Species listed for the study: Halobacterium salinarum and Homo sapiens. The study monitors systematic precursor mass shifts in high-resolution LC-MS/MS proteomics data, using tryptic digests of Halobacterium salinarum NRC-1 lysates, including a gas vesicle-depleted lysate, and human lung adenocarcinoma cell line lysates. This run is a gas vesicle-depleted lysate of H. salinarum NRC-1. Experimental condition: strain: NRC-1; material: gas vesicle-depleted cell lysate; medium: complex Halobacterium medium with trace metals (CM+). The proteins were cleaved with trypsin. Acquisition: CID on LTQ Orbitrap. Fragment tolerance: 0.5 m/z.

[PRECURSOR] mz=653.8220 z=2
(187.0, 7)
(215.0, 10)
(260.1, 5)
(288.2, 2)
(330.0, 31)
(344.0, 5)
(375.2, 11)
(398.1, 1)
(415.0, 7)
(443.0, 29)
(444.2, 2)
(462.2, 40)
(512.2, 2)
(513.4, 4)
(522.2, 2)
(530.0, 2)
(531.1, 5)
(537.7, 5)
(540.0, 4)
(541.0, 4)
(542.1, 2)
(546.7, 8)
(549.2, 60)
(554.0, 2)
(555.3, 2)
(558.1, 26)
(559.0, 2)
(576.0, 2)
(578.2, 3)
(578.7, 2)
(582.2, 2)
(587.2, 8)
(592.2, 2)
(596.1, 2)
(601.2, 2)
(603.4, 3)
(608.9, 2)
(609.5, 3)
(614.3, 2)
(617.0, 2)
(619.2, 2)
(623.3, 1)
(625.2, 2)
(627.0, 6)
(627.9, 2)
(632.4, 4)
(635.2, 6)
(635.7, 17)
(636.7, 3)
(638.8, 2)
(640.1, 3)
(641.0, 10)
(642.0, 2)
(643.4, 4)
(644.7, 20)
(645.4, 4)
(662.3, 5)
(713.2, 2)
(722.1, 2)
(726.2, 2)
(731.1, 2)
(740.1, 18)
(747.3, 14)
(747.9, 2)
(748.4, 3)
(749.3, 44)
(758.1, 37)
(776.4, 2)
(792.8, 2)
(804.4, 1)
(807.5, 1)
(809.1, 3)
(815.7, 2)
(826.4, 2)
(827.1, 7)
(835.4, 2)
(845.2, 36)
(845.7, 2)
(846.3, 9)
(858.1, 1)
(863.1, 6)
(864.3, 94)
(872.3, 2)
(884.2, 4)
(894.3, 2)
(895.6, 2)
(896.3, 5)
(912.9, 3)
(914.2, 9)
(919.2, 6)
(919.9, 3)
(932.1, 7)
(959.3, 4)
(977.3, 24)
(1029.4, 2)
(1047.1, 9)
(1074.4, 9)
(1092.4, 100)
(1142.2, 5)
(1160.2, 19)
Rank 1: DVDLDSLSSDLK
Probability: 0.99
Modifications: none
Chemical formula: C54H91N13O24
Monoisotopic mass: 1305.6300 Da
Precursor mass error: -0.4 ppm
Intensity explained: 76%
Backbone bonds with an ion: 10 of 11
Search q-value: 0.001
Fragment assignments:
187.0 a2+
215.0 b2+
260.1 y2+
330.0 b3+
375.2 y3+ or y7++
415.0 a4+
443.0 b4+
462.2 y4+
531.1 y5-H2O+
540.0 b5-H2O+
546.7 y10++
549.2 y5+
558.1 b5+
559.0 b5+ 13C
627.0 b6-H2O+
627.9 b6-H2O+ 13C
644.7 precursor-H2O++
662.3 y6+
740.1 b7-H2O+
749.3 y7+
758.1 b7+
827.1 b8-H2O+
845.2 b8+
864.3 y8+
914.2 b9-H2O+
932.1 b9+
959.3 y9-H2O+
977.3 y9+
1047.1 b10+
1074.4 y10-H2O+
1092.4 y10+
1160.2 b11+